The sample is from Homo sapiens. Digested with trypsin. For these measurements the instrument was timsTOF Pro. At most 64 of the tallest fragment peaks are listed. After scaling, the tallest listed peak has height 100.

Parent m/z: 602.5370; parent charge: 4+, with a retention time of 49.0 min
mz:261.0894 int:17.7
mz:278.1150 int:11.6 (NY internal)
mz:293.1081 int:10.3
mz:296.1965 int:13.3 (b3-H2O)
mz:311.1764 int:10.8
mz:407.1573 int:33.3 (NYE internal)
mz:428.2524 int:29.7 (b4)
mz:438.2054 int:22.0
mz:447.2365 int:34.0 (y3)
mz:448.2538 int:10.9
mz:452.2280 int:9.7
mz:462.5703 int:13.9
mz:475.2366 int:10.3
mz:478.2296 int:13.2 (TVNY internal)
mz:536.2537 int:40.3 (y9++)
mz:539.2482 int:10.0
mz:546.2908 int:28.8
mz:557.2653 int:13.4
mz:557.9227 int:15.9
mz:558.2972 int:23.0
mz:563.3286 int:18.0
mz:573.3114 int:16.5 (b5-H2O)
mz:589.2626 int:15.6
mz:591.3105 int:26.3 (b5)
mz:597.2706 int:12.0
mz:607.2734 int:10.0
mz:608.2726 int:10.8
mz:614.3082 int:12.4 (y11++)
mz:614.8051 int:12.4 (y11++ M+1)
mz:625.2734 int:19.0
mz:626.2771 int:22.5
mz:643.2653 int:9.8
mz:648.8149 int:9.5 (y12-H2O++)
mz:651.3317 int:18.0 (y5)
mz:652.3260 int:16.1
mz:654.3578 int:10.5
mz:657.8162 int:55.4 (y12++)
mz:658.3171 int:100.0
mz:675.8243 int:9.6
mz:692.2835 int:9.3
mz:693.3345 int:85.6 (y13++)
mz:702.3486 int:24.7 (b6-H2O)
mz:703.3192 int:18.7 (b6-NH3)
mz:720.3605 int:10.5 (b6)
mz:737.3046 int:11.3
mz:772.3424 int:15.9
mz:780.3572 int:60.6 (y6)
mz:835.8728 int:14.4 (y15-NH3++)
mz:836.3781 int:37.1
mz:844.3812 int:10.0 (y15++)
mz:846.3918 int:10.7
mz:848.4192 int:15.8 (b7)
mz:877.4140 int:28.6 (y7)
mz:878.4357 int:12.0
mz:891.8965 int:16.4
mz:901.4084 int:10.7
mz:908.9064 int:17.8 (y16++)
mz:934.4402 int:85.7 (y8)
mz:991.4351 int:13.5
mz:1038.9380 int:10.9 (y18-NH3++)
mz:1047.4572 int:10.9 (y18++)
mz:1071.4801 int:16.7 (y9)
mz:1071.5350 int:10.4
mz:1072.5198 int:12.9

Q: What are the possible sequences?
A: LTVNYEQC[Propionamide]ASGVHGPEGFHYK
Confidence: 99%

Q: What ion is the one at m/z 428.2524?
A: m/z 428.2524 is identified as b4, representing the first 4 residues (LTVN), charge 1+.

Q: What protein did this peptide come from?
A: Interferon-induced, double-stranded RNA-activated protein kinase (EIF2AK2, P19525), residues 114 to 134.

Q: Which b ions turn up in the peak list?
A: b4, b5, b6 and b7.